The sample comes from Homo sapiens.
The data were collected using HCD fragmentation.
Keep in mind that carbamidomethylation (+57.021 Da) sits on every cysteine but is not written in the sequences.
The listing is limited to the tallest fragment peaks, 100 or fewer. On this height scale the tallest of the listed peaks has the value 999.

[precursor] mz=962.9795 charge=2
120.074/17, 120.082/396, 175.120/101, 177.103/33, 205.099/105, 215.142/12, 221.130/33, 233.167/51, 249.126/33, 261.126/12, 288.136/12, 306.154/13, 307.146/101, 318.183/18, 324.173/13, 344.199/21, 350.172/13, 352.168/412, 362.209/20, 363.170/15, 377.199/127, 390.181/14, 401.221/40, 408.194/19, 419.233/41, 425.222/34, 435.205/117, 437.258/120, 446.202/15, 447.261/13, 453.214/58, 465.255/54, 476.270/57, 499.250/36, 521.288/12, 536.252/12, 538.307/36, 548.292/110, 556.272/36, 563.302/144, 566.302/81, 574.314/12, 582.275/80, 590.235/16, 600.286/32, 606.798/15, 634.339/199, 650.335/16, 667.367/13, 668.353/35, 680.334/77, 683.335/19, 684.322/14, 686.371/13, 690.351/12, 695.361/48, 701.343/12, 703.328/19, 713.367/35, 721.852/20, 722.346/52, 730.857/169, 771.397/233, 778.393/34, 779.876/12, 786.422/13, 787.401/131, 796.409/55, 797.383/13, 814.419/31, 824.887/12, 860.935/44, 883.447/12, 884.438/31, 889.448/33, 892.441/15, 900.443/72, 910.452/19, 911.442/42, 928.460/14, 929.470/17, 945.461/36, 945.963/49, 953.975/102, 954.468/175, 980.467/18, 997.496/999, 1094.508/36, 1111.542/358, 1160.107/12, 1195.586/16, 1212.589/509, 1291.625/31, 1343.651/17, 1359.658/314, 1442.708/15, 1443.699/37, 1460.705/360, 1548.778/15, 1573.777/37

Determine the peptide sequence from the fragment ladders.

Since the precursor at m/z 962.9795 has charge 2+, its neutral mass is 1923.944 Da.

The y series goes from the C-terminus, and its starting value is water plus a proton (19.018):
y1 175.120: +156.102 = R
y3 377.199: +202.079 = tentatively A + M, or T + T, order unknown
y4 476.270: +99.071 = V
y5 563.302: +87.032 = S
y6 634.339: +71.037 = A
y7 771.397: +137.058 = H
y8 900.443: +129.046 = E
y9 997.496: +97.053 = P
y10 1111.542: +114.046 = N
y11 1212.589: +101.047 = T
y12 1359.658: +147.069 = F
y13 1460.705: +101.047 = T
y14 1573.777: +113.072 = L/I
Last y ion to MH+: 351.17 = a gap that this step does not resolve

Starting from a proton (1.007), the b series reads from the N-terminus:
b2 205.099: +204.092 = tentatively F + G, order unknown
b3 352.168: +147.069 = F
b4 465.255: +113.087 = L/I
b5 566.302: +101.047 = T
b6 713.367: +147.065 = F
b7 814.419: +101.052 = T
b8 928.460: +114.041 = N
b 1291.625: +363.165 = a gap that this step does not resolve

Reading, N- to C-terminus: [gap 204.092]FLTFTNPEHASV[gap 202.079]R (unresolved stretches are given as masses). Each L may be isoleucine.

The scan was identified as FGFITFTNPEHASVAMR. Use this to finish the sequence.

204.092 Da is FG, whose residues add up to 204.090.
202.079 Da is AM, whose residues add up to 202.078.
Whole peptide: calculated 1923.930 Da, measured 1923.944.

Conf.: 0.99
Peak assignments: {"y1": 175.120, "y3": 377.199, "y4": 476.270, "y5": 563.302, "y6": 634.339, "y7": 771.397, "y8": 900.443, "y9": 997.496, "y9++": 499.250, "y10": 1111.542, "y10++": 556.272, "y11": 1212.589, "y11++": 606.798, "y12": 1359.658, "y12++": 680.334, "y13": 1460.705, "y13++": 730.857, "y14": 1573.777, "y14++": 787.401, "y15++": 860.935, "y16++": 889.448, "b2": 205.099, "b3": 352.168, "b4": 465.255, "b5": 566.302, "b6": 713.367, "b7": 814.419, "b8": 928.460, "b11": 1291.625, "y9-NH3": 980.467, "y10-NH3": 1094.508, "y13-H2O": 1442.708, "y13-H2O++": 721.852, "y13-NH3++": 722.346, "y14-H2O++": 778.393, "b5-H2O": 548.292, "b6-H2O": 695.361, "b7-H2O": 796.409, "b8-H2O": 910.452, "b8-NH3": 911.442, "a2": 177.103, "a3": 324.173, "a4": 437.258, "a5": 538.307, "a7": 786.422, "parent-H2O++": 953.975, "parent-NH3++": 954.468, "int. IT": 215.142, "int. TF-CO": 221.130, "int. TF": 249.126, "int. GFI": 318.183, "int. FIT-H2O": 344.199, "int. TFT": 350.172, "int. FIT": 362.209, "int. FTN": 363.170, "int. GFIT": 419.233, "int. PEHA": 435.205, "F immonium": 120.082}